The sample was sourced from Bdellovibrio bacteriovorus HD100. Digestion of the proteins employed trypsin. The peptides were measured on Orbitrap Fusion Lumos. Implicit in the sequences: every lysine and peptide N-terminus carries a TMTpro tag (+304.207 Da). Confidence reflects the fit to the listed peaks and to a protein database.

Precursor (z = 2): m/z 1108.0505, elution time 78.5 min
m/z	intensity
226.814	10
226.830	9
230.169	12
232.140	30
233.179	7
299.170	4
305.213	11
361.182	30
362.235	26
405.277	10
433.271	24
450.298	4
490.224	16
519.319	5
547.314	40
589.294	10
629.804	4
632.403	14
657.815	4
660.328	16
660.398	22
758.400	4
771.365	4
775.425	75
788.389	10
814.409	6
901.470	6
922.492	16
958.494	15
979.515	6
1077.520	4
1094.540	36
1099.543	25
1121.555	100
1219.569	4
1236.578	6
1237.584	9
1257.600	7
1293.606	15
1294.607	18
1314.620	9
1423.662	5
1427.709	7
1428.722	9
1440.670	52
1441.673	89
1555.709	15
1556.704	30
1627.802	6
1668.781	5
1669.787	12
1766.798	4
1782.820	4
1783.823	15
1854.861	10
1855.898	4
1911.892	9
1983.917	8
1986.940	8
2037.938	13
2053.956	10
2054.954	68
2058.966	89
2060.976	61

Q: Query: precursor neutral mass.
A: The expression (m/z − 1.00728) × 2 evaluates to 2214.086 Da.

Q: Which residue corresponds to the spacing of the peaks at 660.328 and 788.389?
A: Taking the difference yields 128.061, in agreement with glutamine (Q), residue mass 128.059.

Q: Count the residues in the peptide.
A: 18 residues.

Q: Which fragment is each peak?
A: 232.140 -> y2 +GR, 361.182 -> y3 +E, 490.224 -> y4 +E, 589.294 -> y5 +V, 660.328 -> y6 +A, 788.389 -> y7 +Q, 901.470 -> y8 +L, 958.494 -> y9 +G, 1121.555 -> y10 +Y, 1236.578 -> y11 +D, 1293.606 -> y12 +G, 1440.670 -> y13 +F, 1555.709 -> y14 +D, 1668.781 -> y15 +L, 1782.820 -> y16 +N, 362.235 -> b1 +G, 433.271 -> b2 +A, 547.314 -> b3 +N, 660.398 -> b4 +L, 775.425 -> b5 +D, 922.492 -> b6 +F, 979.515 -> b7 +G, 1094.540 -> b8 +D, 1257.600 -> b9 +Y, 1314.620 -> b10 +G, 1427.709 -> b11 +L, 771.365 -> y7-NH3, 758.400 -> b5-NH3, 1077.520 -> b8-NH3, 405.277 -> a2, 519.319 -> a3, 632.403 -> a4, 1099.543 -> parent-NH3^2+, 299.170 -> int(ANL), 305.213 -> whole tag, 1237.584 -> y11 iso1, 1294.607 -> y12 iso1, 1428.722 -> b11 iso1, 1441.673 -> y13 iso1

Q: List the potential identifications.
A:
  GANLDFGDYGLQAVEEGR | 99%